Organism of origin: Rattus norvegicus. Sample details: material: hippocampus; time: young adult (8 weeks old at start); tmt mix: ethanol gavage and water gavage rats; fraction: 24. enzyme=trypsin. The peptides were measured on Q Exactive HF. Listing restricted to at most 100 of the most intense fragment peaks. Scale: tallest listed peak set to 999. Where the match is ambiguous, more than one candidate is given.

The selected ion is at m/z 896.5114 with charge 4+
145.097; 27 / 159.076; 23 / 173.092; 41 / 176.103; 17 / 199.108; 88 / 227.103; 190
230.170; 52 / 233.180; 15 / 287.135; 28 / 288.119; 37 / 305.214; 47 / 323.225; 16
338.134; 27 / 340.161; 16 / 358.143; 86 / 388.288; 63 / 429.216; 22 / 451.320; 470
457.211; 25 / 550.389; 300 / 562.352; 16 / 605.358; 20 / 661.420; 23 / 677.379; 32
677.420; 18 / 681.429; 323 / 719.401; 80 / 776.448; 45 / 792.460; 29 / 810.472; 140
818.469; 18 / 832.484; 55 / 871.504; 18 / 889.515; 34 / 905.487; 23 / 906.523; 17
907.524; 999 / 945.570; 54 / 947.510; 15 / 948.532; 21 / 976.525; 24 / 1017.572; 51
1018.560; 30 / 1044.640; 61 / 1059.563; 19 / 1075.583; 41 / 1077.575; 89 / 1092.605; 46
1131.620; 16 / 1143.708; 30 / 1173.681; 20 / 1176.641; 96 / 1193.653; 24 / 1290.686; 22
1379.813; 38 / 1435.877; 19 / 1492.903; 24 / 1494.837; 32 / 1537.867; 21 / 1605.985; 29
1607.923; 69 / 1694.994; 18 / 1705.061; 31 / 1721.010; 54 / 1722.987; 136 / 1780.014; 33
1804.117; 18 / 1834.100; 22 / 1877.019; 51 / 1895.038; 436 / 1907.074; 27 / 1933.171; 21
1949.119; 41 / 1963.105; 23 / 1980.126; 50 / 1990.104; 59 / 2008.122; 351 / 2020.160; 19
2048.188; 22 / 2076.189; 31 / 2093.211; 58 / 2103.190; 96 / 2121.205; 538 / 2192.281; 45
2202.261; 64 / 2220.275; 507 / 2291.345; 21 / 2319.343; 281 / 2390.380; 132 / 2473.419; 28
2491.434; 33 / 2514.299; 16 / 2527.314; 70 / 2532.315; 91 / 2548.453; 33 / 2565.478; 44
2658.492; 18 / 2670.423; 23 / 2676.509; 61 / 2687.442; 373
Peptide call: TADLDK(+304.21)EVNK(+304.21)GDILVVATGQPEMVK(+304.21) (firm, 99%)
Mods: a TMTpro tag on K6, a TMTpro tag on K10 and a TMTpro tag on K25
Calculated monoisotopic mass: 3582.0160 Da
Precursor error: +0.1 ppm
Bond coverage: 21 of 24
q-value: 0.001
Organism: Rattus norvegicus
Peak labels:
mz,ion
907.524,y5
2121.205,b14
2220.275,b15
451.320,y1
1895.038,b12
2008.122,b13
681.429,y3
550.389,y2
2319.343,b16
227.103,PE internal
810.472,y4
1722.987,b10
2390.380,b17
1176.641,b8
2103.190,b14-H2O
1077.575,b7
199.108,PE-CO internal
358.143,PEM internal
719.401,NK(+304.21)GD internal
2202.261,b15-H2O
2676.509,b20
1990.104,b13-H2O
2093.211,a14
1017.572,y6-H2O
1877.019,b12-H2O
1980.126,a13
305.214,whole tag
1092.605,y7
776.448,DLDK(+304.21) internal
2192.281,a15
173.092,b2
1075.583,y7-NH3
288.119,b3
889.515,y5-H2O
2548.453,b19
1780.014,b11
2491.434,b18
677.379,DK(+304.21)E internal
1018.560,y6-NH3
792.460,y4-H2O
2473.419,b18-H2O
287.135,TGQ internal
145.097,a2
457.211,PEMV internal
1193.653,y8
661.420,LDK(+304.21) internal
159.076,TG internal
1290.686,b9
948.532,b6
2291.345,a16
605.358,K(+304.21)GD internal
1059.563,b7-H2O
1694.994,a10
2658.492,b20-H2O
562.352,K(+304.21)E internal